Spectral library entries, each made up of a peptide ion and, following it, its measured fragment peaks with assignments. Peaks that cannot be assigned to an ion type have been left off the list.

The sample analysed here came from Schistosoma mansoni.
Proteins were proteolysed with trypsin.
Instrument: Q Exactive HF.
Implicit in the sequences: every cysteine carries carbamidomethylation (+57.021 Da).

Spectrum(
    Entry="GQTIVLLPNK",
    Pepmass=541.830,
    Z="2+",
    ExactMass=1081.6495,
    peaks=[(84.04, 73, "imm. Q-NH3"), (84.08, 289, "imm. K-NH3"), (86.10, 1000, "imm. L/I"), (129.10, 249, "y1-H2O"), (130.09, 54, "y1-NH3"), (147.11, 74, "y1"), (158.09, 32, "a2"), (169.06, 83, "b2-NH3"), (186.09, 146, "b2"), (261.16, 34, "y2"), (269.12, 92, "b3-H2O"), (287.14, 58, "b3"), (296.20, 27, "int TIV-H2O"), (314.21, 79, "int TIV"), (340.20, 26, "y3-H2O"), (341.18, 48, "y3-NH3"), (358.21, 454, "y3"), (382.21, 34, "b4-H2O"), (427.29, 27, "int TIVL"), (471.29, 86, "y4"), (584.38, 72, "y5"), (683.45, 132, "y6"), (796.53, 58, "y7"), (897.57, 54, "y8")]
)
Chance of being right: 0.99

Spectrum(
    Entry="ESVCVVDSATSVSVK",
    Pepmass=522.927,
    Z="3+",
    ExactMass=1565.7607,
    peaks=[(129.10, 752, "y1-H2O"), (130.09, 191, "y1-NH3"), (133.04, 335, "imm. C(cam)"), (147.11, 382, "y1"), (199.07, 150, "b2-H2O"), (246.18, 125, "y2"), (298.14, 210, "b3-H2O"), (333.21, 495, "y3"), (432.28, 284, "y4"), (458.17, 288, "b4-H2O"), (519.31, 450, "y5"), (557.24, 203, "b5-H2O"), (620.36, 1000, "y6"), (691.40, 237, "y7"), (778.43, 267, "y8"), (875.44, 396, "y9-H2O"), (893.45, 543, "y9")]
)
Chance of being right: 0.99

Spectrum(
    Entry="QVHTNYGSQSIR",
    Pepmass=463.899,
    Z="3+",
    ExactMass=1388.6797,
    peaks=[(101.07, 90, "a1"), (110.07, 351, "imm. H"), (136.08, 1000, "imm. Y"), (158.09, 59, "y1-NH3"), (173.13, 49, "int SI-CO"), (175.12, 471, "y1"), (183.11, 66, "int SI-H2O"), (201.12, 123, "int SI"), (216.10, 46, "int TN"), (288.20, 84, "y2"), (358.21, 60, "y3-NH3"), (375.23, 525, "y3"), (421.21, 63, "y11^3+"), (449.22, 69, "b4-NH3"), (486.27, 77, "y4-NH3"), (503.29, 342, "y4"), (562.27, 101, "b5-H2O"), (563.26, 215, "b5-NH3"), (580.28, 97, "b5"), (590.32, 625, "y5"), (647.35, 563, "y6")]
)
Chance of being right: 0.99